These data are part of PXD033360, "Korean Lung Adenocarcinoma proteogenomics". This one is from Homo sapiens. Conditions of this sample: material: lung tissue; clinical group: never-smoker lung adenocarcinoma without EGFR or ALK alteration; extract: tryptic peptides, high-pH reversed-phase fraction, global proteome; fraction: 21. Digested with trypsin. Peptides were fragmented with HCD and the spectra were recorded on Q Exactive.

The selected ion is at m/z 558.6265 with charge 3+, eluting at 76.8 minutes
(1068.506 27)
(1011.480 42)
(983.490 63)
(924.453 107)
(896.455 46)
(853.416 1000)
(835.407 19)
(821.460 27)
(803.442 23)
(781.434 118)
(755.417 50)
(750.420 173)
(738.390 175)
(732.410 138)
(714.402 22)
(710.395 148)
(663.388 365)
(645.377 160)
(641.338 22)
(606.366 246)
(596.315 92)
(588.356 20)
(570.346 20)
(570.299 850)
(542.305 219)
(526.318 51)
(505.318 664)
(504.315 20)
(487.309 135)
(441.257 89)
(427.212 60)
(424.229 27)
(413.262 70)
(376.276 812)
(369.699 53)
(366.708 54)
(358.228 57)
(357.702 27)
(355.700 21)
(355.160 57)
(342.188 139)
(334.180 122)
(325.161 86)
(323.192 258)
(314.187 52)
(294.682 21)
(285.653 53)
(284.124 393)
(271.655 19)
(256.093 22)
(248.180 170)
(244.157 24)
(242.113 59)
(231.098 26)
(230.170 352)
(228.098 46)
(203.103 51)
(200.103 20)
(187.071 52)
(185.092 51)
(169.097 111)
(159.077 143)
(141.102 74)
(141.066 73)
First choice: GGARVEPADASGTEK(tmt)
Reliability: firm
Modified residues: a TMT 6/10/11-plex tag on K15
Chemical formula: C66[13C]4H117N20[15N]O26
Calculated mass: 1672.8583 Da
Observed mass: 1672.858 Da
Residues the ladder does not order: G1-R4
Explained peaks:
(1068.506 27) b12
(1011.480 42) b11
(983.490 63) a11
(924.453 107) b10
(896.455 46) a10
(853.416 1000) b9
(835.407 19) b9-18
(821.460 27) y6
(803.442 23) y6-18
(781.434 118) ?
(755.417 50) ?
(750.420 173) y5
(738.390 175) b8
(732.410 138) y5-18
(714.402 22) ?
(710.395 148) a8
(663.388 365) y4
(645.377 160) y4-18
(641.338 22) ?
(606.366 246) y3
(596.315 92) ?
(588.356 20) y3-18
(570.346 20) ?
(570.299 850) b6
(542.305 219) a6
(526.318 51) ?
(505.318 664) y2
(504.315 20) ?
(487.309 135) y2-18
(441.257 89) b5
(427.212 60) b9^2
(424.229 27) b5-17
(413.262 70) a5
(376.276 812) y1
(369.699 53) b8^2
(366.708 54) y5-18^2
(358.228 57) ?
(357.702 27) ?
(355.700 21) ?
(355.160 57) PADA internal
(342.188 139) b4
(334.180 122) b7^2
(325.161 86) b4-17
(323.192 258) y4-18^2
(314.187 52) ?
(294.682 21) y3-18^2
(285.653 53) b6^2
(284.124 393) PAD internal
(271.655 19) ?
(256.093 22) ?
(248.180 170) ?
(244.157 24) y2-18^2
(242.113 59) ?
(231.098 26) TE internal
(230.170 352) cleaved tag
(228.098 46) ?
(203.103 51) TE-28 internal
(200.103 20) ?
(187.071 52) AD internal
(185.092 51) ?
(169.097 111) PA internal
(159.077 143) AS internal
(141.102 74) PA-28 internal
(141.066 73) AS-18 internal